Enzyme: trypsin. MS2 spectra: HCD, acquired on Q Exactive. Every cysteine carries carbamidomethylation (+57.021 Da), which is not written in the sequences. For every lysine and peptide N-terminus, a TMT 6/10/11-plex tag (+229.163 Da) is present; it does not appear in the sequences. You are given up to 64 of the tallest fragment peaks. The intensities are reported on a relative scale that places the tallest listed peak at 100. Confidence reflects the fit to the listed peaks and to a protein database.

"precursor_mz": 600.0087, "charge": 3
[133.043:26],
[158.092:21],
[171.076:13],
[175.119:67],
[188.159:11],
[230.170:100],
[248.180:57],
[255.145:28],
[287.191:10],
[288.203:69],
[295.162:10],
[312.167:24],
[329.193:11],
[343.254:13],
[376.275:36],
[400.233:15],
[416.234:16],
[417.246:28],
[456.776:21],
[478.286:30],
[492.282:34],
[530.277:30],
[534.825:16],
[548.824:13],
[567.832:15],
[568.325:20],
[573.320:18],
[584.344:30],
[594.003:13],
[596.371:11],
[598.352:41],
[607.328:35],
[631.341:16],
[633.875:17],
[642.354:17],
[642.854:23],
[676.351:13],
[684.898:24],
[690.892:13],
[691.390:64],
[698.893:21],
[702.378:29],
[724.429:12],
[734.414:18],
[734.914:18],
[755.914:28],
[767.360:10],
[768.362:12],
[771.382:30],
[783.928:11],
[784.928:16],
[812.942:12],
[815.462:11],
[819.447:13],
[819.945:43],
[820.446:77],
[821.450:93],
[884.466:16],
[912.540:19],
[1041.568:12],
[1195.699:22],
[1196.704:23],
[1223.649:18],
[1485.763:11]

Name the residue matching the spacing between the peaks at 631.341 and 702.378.
The residue matching the gap of 71.037 is alanine (A), residue mass 71.037.

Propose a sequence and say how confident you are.
LNRQNQIAVDEIR - confident

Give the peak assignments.
158.092 [y1-NH3+], 175.119 [y1+], 230.170 [tag ion], 288.203 [y2+], 343.254 [b1+], 417.246 [y3+], 492.282 [b6++], 548.824 [b7++], 584.344 [b8++], 594.003 [precursor-H2O+++], 596.371 [b3-NH3+], 631.341 [y5+], 633.875 [b9++], 691.390 [b10++], 702.378 [y6+], 724.429 [b4-NH3+], 755.914 [b11++], 815.462 [y7+]

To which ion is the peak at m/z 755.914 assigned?
The annotation at m/z 755.914 is b11++, which stands for the first 11 residues (LNRQNQIAVDE), charge 2+.

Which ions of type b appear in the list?
b1, b6, b7, b8, b9, b10 and b11.

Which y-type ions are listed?
y1, y2, y3, y5, y6 and y7.